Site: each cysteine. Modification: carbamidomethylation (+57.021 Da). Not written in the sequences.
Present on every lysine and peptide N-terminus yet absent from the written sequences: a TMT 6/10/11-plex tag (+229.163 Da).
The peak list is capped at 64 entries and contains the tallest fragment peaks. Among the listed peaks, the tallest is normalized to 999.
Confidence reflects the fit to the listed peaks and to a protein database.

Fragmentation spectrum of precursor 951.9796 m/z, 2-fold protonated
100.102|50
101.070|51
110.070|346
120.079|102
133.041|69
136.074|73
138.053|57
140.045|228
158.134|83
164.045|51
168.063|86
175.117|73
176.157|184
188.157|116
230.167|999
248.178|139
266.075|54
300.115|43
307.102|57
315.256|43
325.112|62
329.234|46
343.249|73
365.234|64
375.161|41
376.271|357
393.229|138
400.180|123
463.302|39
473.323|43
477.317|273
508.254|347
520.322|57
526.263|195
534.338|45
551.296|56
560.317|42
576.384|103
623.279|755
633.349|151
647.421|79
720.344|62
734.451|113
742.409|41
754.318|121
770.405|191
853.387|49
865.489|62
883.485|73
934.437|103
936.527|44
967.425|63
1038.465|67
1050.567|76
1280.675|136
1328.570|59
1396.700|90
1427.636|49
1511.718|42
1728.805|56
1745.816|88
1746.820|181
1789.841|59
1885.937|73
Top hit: YDDMVNAMSAVTK [secure]
Modified residues: only the fixed ones
Molecular formula: C76[13C]8H137N17[15N]2O26S2
Calculated mass: 1901.9633 Da
Mass error: -9.8 ppm
Bond coverage: 12 of 12
From protein: 14-3-3 domain-containing protein (NEMVEDRAFT_v1g165473, A7S252)
Taxon: Nematostella vectensis
Precursor neutral mass: 1901.945 Da
Stretches of unproven order: none
Ions assigned: 136.07 imm(Y); 230.17 intact tag; 365.23 a1; 376.27 y1; 393.23 b1; 477.32 y2; 508.25 b2; 576.38 y3; 623.28 b3; 647.42 y4; 734.45 y5; 754.32 b4; 853.39 b5; 865.49 y6; 936.53 y7; 967.43 b6; 1038.47 b7; 1050.57 y8; 1280.68 y10

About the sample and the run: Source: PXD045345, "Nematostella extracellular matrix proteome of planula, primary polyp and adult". The material is from Nematostella vectensis. For digestion, trypsin was used. Data were collected on Q Exactive.